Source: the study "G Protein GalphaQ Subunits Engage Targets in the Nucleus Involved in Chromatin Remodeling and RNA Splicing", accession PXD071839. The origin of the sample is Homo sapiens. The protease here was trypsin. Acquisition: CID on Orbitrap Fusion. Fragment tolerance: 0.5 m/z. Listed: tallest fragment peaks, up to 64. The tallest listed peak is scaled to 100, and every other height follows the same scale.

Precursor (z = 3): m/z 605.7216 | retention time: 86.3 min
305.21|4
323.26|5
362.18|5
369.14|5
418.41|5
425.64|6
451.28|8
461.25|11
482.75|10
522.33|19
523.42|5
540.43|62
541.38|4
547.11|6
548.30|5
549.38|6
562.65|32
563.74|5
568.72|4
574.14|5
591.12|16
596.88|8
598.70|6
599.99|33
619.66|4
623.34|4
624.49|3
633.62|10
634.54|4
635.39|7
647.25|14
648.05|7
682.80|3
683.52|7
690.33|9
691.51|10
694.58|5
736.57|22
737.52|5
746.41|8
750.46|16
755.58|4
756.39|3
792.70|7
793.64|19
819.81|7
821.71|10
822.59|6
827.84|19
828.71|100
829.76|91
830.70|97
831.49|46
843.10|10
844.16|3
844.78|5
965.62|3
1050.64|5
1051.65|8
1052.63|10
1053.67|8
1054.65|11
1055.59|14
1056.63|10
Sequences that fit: {"(+304.21)-K(+304.21)INDTIAK(+304.21)": "99%"}
Mods: a TMTpro tag on the N-terminus, a TMTpro tag on K1 and a TMTpro tag on K8
Mass error: -1.0 ppm
Bond coverage: 6 of 7
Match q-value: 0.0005
Taxon: Homo sapiens
Order not shown by the fragments: K1-I2
Peak labels: 451.28 (y1); 522.33 (y2); 635.39 (y3); 736.57 (y4); 965.62 (y6); 482.75 (b3^2); 591.12 (b5^2); 647.25 (b6^2); 599.99 (prec-18^3); 523.42 (y2 iso1)